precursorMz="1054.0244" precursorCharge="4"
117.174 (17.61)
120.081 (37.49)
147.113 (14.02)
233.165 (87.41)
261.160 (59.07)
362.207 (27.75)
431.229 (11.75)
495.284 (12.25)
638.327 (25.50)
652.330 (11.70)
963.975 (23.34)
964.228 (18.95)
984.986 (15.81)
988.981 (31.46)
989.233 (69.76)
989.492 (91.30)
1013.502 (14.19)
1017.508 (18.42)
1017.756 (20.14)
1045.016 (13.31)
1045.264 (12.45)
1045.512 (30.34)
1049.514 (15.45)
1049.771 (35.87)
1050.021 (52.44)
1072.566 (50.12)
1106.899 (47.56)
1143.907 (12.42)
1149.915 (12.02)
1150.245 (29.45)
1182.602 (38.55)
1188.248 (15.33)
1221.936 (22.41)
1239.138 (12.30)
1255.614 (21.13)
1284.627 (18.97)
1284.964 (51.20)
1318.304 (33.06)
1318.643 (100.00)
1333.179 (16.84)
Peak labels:
120.081  imm(F)
147.113  y1
233.165  a2
261.160  b2
362.207  b3
431.229  b4-H2O
495.284  y9++
638.327  y12++
988.981  y37++++
989.233  y37++++ iso1
989.492  y37++++ iso2
1049.514  precursor-H2O++++
1049.771  precursor-NH3++++
1050.021  precursor-NH3++++ iso1
1072.566  y20++
1106.899  y31+++
1149.915  y32+++
1150.245  y32+++ iso1
1182.602  y22++
1188.248  y33+++
1221.936  y34+++
1239.138  y23++
1255.614  y35+++
1284.627  y36+++
1284.964  y36+++ iso1
1318.304  y37+++
1318.643  b37+++
1333.179  y25++
Possible sequences:
1) FLTSTTDEPGKAHYGMIGYPLKNTLSDNGDVNRGICSIK | 0.90
PTMs: none; Elemental formula: C183H290N50O60S2; Calculated mass: 4212.0620 Da; Backbone bonds with an ion: 15 of 38; Precursor neutral mass: 4212.068 Da

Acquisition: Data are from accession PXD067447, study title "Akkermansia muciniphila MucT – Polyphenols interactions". Source organism: Akkermansia muciniphila ATCC BAA-835. Conditions of this sample: strain: MucT (ATCC BAA-835); material: cells; medium: basal medium; treatment: vehicle control; time: 12 h. Digested with trypsin. Tandem mass spectra were obtained on Orbitrap Exploris 480 by means of HCD fragmentation.